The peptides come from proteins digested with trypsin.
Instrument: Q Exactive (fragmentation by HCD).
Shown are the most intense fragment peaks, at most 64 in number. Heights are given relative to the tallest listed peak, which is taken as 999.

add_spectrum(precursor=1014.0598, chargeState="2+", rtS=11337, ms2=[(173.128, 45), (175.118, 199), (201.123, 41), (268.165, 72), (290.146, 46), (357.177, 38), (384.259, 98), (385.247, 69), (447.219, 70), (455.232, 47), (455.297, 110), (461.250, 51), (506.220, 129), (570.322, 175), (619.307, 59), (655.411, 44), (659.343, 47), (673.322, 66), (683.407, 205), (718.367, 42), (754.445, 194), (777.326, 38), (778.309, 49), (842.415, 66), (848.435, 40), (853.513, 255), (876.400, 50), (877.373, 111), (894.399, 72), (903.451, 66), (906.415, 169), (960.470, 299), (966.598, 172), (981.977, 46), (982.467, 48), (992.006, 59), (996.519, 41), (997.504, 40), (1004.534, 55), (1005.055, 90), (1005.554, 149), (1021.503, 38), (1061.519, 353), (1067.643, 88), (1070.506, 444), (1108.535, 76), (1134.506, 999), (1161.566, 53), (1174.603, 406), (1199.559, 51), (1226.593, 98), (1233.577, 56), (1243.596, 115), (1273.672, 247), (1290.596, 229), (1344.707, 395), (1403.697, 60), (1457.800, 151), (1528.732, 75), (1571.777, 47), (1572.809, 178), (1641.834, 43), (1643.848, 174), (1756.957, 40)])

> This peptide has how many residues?
Peptide length = 20 residues.

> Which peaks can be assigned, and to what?
175.12 (y_1 +R) | 290.15 (y_2 +D) | 506.22 (y_4 +SE) | 619.31 (y_5 +I) | 718.37 (y_6 +V) | 903.45 (y_8 +GQ) | 960.47 (y_9 +G) | 1061.52 (y_10 +T) | 1174.60 (y_11 +L) | 1273.67 (y_12 +V) | 1344.71 (y_13 +A) | 1457.80 (y_14 +I) | 1572.81 (y_15 +D) | 1643.85 (y_16 +A) | 384.26 (b_4) | 455.30 (b_5 +A) | 570.32 (b_6 +D) | 683.41 (b_7 +I) | 754.45 (b_8 +A) | 853.51 (b_9 +V) | 966.60 (b_10 +L) | 1067.64 (b_11 +T) | 655.41 (a_7) | 1005.06 (precursor-18^2) | 173.13 (int(IS-28)) | 201.12 (int(IS)) | 385.25 (int(AVLT)) | 1005.55 (precursor-18^2 M+1)

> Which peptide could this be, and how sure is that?
1. KAALADIAVLTGGQVISEDR, probability 0.99